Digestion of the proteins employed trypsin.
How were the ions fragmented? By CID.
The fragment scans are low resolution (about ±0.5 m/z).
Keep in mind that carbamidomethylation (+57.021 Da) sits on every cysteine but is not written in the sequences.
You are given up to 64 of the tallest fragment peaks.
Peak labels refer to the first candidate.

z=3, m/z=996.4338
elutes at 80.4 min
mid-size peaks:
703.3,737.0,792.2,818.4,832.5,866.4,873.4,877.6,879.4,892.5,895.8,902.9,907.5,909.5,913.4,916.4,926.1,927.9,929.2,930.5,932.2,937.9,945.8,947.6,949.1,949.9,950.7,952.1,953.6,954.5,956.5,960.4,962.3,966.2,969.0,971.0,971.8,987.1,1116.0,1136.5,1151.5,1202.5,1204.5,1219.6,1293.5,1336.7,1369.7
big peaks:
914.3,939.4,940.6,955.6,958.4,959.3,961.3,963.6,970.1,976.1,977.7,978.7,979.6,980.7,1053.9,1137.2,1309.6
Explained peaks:
y7 792.2
y8 +D 907.5
y12 1309.6
y13²⁺ +Y 737.0
y14²⁺ +Y 818.4
y16²⁺ +NF 949.1
y22²⁺ 1219.6
y24²⁺ +SF 1336.7
b17-H2O²⁺ 939.4
Peptide call: DTVSFGSNSVPNFYYGCGQDNEGLFGR, fairly confident, 90%
Mods: only the fixed ones | Elemental formula: C130H183N35O45S | Precursor error: -1.1 ppm | Matched intensity: 14% | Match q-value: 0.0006 | Observed mass: 2986.280 Da | Stretches of unproven order: D1-V3, S4-F5, G6-P11, N12-F13, G16-Q19, N21-R27